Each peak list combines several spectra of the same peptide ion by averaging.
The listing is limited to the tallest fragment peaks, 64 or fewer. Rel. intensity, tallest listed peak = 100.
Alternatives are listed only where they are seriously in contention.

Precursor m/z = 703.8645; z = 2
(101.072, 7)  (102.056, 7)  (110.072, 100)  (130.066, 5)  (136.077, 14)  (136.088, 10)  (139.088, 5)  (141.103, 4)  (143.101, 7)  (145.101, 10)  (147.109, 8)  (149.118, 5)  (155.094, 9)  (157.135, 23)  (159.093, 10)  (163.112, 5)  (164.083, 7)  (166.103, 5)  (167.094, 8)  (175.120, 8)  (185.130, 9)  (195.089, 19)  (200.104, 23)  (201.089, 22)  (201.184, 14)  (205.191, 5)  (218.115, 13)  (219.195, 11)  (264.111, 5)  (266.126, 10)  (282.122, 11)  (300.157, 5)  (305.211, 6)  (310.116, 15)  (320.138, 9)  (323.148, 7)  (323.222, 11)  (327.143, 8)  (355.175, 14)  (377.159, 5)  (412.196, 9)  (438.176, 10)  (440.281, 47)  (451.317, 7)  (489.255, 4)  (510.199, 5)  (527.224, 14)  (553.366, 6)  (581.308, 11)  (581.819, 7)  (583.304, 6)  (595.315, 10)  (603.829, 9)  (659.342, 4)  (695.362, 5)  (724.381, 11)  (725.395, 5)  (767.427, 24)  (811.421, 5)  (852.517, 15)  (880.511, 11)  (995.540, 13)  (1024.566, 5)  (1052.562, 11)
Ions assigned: imm. Q at 101.072, imm. H at 110.072, imm. Y at 136.077, y2-18 at 200.104, y2-17 at 201.089, y2 at 218.115, whole tag at 305.211, N(+0.98)GH internal at 310.116, GHQ internal at 323.148, y3 at 355.175, y4 at 412.196, N(+0.98)GHQ internal at 438.176, y5-17 at 510.199, y5 at 527.224, b8^2 at 595.315, b9^2 at 659.342, prec-17^2 at 695.362, b4 at 767.427, a5 at 852.517, b5 at 880.511, b6 at 995.540, a7 at 1024.566, b7 at 1052.562
Peptide: (+304.21)-AIDYIN(+0.98)GHQA
P(correct): 0.99
Formula: C55[13C]7H95N16[15N]O20
Theoretical neutral mass: 1405.7144 Da
Bonds covered: 6 of 9
Order not fixed by the main ion series: A1-Y4

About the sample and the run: In terms of species, the sample is from Escherichia coli. Fragmentation: HCD.